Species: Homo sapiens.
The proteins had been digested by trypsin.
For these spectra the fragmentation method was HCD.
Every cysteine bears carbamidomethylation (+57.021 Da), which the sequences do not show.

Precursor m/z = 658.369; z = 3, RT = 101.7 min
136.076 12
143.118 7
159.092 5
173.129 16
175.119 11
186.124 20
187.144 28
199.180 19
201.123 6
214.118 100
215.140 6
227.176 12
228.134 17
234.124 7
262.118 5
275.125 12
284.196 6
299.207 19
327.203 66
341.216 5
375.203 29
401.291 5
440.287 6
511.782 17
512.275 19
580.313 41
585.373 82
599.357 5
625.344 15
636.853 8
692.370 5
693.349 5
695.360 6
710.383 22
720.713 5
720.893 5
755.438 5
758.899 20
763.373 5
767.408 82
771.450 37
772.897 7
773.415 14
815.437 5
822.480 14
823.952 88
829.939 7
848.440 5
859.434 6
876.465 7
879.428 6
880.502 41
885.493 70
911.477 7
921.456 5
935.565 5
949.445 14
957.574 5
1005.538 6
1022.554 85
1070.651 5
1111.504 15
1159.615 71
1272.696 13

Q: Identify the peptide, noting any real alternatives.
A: (+43.01)-GLLINFIHHNWPSLLR
Posterior probability: 0.99

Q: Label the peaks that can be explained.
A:
mz,ion
159.092,immonium W
173.129,int. SL-CO
175.119,y1
186.124,a2
199.180,int. LL-CO
201.123,int. SL
214.118,b2
227.176,int. LL
228.134,int. IN
234.124,int. NF-CO
262.118,int. NF
275.125,int. HH
299.207,a3
327.203,b3
341.216,int. LIN
375.203,int. INF
401.291,y3
440.287,b4
511.782,y8^2
580.313,y9^2
585.373,y5
636.853,y10^2
710.383,y11^2
758.899,y12-NH3^2
767.408,y12^2
771.450,y6
815.437,y13-NH3^2
823.952,y13^2
880.502,y14^2
885.493,y7
1005.538,y8-NH3
1022.554,y8
1159.615,y9
1272.696,y10

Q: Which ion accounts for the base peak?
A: m/z 214.118: b2, the first 2 residues (GL), charge 1+.